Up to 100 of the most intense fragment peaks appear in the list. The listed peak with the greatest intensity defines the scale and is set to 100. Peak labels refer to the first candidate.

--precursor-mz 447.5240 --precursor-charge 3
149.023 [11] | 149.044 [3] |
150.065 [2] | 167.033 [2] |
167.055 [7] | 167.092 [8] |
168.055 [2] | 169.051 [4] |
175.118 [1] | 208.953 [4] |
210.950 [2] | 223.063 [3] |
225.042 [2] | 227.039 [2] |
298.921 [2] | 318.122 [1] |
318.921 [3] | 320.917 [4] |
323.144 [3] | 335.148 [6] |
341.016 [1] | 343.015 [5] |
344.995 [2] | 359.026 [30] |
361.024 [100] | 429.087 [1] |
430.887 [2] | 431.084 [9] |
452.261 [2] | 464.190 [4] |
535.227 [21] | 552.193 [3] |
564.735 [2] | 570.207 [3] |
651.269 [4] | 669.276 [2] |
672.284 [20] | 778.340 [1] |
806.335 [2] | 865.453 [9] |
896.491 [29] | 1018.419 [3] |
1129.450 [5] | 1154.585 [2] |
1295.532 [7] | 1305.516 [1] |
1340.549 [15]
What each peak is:
a1: 167.092
y1: 175.118
y2-NH3: 318.122
b2: 323.144
y2: 335.148
y3: 464.190
y4: 535.227
b4-H2O: 552.193
y9-H2O++: 564.735
b4: 570.207
b5-H2O: 651.269
b5: 669.276
y5: 672.284
a6: 778.340
b6: 806.335
y8: 1018.419
y9-NH3: 1129.450
prec: 1340.549
Best match: (cam)-HQC(cam)SVHAEC(cam)R
How sure: 0.50
Alternative assignments: H(cam)QC(cam)SVHAEC(cam)R (0.25); something else (0.25)

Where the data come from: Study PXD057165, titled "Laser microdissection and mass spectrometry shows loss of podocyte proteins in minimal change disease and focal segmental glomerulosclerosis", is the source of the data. The sample comes from Homo sapiens. Conditions of this sample: material: kidney glomeruli (laser-microdissected, FFPE biopsy); clinical group: control (time zero kidney transplant). Proteolysis: trypsin. MS/MS acquired on Q Exactive.